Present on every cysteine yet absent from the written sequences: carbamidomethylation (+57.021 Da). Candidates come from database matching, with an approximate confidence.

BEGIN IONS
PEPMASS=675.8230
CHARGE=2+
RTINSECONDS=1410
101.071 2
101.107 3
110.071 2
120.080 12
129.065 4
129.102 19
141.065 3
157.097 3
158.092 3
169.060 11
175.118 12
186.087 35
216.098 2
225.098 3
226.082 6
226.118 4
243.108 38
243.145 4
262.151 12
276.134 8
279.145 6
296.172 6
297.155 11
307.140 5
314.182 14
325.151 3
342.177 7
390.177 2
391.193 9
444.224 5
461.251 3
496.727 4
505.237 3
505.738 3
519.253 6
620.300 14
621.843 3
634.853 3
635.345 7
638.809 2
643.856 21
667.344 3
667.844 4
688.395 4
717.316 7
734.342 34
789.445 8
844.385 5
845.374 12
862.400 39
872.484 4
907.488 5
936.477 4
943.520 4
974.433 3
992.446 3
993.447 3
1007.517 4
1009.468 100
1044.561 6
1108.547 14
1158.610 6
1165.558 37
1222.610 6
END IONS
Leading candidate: GQGVFQNTQESR
Confidence: 0.99
Cleavages seen: 10 of 11
Observed mass: 1349.631 Da
Fragment ions:
y_1 175.118
y_2 262.151
y_3 391.193
y_4 519.253
y_5 620.300
y_6 734.342
y_7 862.400
y_8 1009.468
y_8^2 505.237
y_10 1165.558
b_2 186.087
b_3 243.108
b_4 342.177
y_6-NH3 717.316
y_7-H2O 844.385
y_7-NH3 845.374
y_8-NH3 992.446
y_8-NH3^2 496.727
b_2-NH3 169.060
b_3-H2O 225.098
b_3-NH3 226.082
b_4-NH3 325.151
a_2 158.092
a_4 314.182
internal GV-CO 129.102
internal GV 157.097
internal NT 216.098
internal FQ 276.134
internal FQN 390.177
imm Q 101.071
imm F 120.080
y_8^2 iso1 505.738
y_8-NH3 iso1 993.447
Looks chimeric with: KNTAM(+15.99)TGEITLR, charge 2, m/z 675.85; its peaks: b_2 243.145, y_6 688.395, y_7 789.445, y_8 936.477, y_9 1007.517, y_11 1222.610

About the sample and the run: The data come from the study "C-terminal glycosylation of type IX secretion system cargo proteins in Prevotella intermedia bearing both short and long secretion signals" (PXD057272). Sample origin: Prevotella intermedia ATCC 25611 = DSM 20706. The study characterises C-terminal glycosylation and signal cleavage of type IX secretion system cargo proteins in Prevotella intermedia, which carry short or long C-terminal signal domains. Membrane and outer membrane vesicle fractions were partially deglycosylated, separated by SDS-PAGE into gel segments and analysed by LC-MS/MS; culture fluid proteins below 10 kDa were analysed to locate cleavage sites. The sample: strain: ATCC 25611; medium: brain-heart infusion and tryptic soy broth with hemin, vitamin K and cysteine; time: 24 h growth. Digestion of the proteins employed trypsin. Spectra from Orbitrap Fusion Lumos.